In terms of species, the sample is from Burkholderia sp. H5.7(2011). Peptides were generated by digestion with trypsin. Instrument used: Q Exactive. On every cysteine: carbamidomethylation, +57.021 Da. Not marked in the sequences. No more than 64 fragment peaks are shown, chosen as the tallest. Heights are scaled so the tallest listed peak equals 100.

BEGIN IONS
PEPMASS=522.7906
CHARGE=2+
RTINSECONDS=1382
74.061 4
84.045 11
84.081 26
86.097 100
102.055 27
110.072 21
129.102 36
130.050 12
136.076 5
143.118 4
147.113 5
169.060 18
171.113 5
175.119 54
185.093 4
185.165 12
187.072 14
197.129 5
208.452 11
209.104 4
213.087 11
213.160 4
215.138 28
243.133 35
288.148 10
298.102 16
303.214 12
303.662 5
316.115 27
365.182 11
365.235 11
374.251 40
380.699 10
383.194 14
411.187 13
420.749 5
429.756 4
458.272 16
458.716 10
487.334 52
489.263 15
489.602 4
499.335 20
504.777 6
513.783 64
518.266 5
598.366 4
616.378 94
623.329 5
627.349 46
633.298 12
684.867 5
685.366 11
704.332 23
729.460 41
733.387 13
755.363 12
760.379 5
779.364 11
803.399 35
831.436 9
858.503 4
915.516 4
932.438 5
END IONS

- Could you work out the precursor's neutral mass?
  From (m/z − 1.00728) × 2 we get 1043.567 Da.

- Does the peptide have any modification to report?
  None to report.

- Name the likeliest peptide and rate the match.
  EGEIEIAKR 99%

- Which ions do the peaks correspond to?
  175.119  y1 +R
303.214  y2 +K
374.251  y3 +A
487.334  y4 +I
616.378  y5 +E
729.460  y6 +I
365.235  y6^2+
858.503  y7 +E
429.756  y7^2+
915.516  y8 +G
458.272  y8^2+
187.072  b2 +EG
316.115  b3 +E
598.366  y5-H2O
420.749  y7-H2O^2+
169.060  b2-H2O
298.102  b3-H2O
411.187  b4-H2O
102.055  a1
513.783  precursor-H2O^2+
84.045  imm. E-H2O
84.081  imm. K-NH3
86.097  imm. L/I
Looks chimeric with: LEVADNTGAR (2+, m/z 523.27): b2 243.133, y5 518.266, y6 633.298, y7 704.332, y8 803.399, y9 932.438